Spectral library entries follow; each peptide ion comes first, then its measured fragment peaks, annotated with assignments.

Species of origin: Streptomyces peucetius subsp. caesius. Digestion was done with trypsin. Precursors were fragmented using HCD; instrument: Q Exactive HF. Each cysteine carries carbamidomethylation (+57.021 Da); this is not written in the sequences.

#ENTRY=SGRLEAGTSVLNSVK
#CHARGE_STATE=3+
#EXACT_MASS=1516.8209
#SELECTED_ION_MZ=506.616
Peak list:
110.072 ... 221
129.103 ... 308 "y1-H2O"
130.087 ... 265 "y1-NH3"
136.076 ... 195
141.066 ... 188
147.113 ... 252 "y1"
159.077 ... 141
159.113 ... 303
175.119 ... 583
185.129 ... 200
195.076 ... 133
212.103 ... 524
215.139 ... 228
228.134 ... 199
240.098 ... 734
246.182 ... 155 "y2"
297.157 ... 156 "internal-LNS-H2O"
304.162 ... 259
315.167 ... 136 "internal-LNS"
333.214 ... 189 "y3"
353.182 ... 159
412.207 ... 195
419.202 ... 165
421.209 ... 157 "b9-H2O^2"
447.257 ... 370 "y4"
459.267 ... 167
508.294 ... 136
530.306 ... 561
543.290 ... 427 "b5"
560.342 ... 895 "y5"
614.318 ... 226
643.390 ... 999
659.409 ... 325 "y6"
671.346 ... 383 "b7"
715.450 ... 150
746.448 ... 301 "y7"
756.475 ... 403
796.383 ... 244
841.417 ... 277 "b9-H2O"
859.432 ... 137 "b9"
END
Reliability: near certain, 99%

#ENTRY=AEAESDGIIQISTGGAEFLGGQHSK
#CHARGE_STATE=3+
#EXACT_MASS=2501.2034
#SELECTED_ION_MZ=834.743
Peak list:
173.092 ... 603 "a2"
173.129 ... 358
175.120 ... 188
201.087 ... 990 "b2"
201.122 ... 247
206.101 ... 145
242.150 ... 329
251.121 ... 620
272.127 ... 247 "b3"
279.116 ... 395
286.140 ... 147 "internal-DGI"
347.204 ... 175
362.154 ... 608
371.203 ... 143 "y3"
373.173 ... 183 "internal-SDGI"
380.164 ... 453
461.221 ... 155
484.269 ... 202
555.309 ... 200
556.297 ... 225
595.292 ... 191 "y6-H2O"
613.306 ... 381 "y6"
668.393 ... 190
726.389 ... 223 "y7"
797.421 ... 153
836.414 ... 137
873.459 ... 263 "y8"
926.476 ... 209
927.472 ... 303
1002.497 ... 146 "y9"
1041.495 ... 316
1042.499 ... 489
1130.560 ... 160 "y11"
1187.575 ... 263 "y12"
1188.571 ... 661
1189.568 ... 999
1288.631 ... 481 "y13"
1375.658 ... 514 "y14"
1389.685 ... 274
1488.743 ... 249 "y15"
END
Reliability: near certain, 99%